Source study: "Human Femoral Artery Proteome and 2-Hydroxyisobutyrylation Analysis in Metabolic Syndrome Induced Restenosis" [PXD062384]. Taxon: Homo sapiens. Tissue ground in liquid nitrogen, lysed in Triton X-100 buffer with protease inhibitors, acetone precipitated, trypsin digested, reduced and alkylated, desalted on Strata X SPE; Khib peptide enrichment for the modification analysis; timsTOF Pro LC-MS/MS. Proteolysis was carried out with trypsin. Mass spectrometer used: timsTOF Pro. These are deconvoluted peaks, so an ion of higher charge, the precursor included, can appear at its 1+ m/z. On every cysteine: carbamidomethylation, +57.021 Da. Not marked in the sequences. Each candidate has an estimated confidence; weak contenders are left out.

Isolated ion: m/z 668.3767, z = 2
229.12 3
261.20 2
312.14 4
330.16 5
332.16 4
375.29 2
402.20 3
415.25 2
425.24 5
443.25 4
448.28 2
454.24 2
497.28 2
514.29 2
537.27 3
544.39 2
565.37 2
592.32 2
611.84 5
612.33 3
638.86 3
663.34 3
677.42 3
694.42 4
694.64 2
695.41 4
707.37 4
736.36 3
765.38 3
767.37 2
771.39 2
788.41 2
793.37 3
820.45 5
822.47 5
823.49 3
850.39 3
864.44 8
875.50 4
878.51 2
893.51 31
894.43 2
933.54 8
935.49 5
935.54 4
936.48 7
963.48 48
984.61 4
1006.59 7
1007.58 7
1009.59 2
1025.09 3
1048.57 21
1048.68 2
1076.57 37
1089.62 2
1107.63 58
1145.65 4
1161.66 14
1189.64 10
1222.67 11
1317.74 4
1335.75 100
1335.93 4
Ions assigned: 1335.75: prec; 1107.63: y10; 963.48: b9; 1076.57: b10; 893.51: y8; 1048.57: a10; 1161.66: a11; 1222.67: y11; 1189.64: b11; 1006.59: y9; 935.49: a9; 611.84: y11^2; 822.47: y7; 425.24: b4-H2O; 330.16: b3; 694.42: y6; 443.25: b4; 875.50: y8-H2O; 765.38: a7; 229.12: b2; 793.37: b7; 514.29: b5; 1089.62: y10-H2O
Likeliest peptide: LDTLAQEVALLK with a sodium ion in place of a proton (+21.982 Da); the site is not settled (90%)
Protein: Tetranectin (CLEC3B, P05452)
Protein positions: 51-62
Organism: Homo sapiens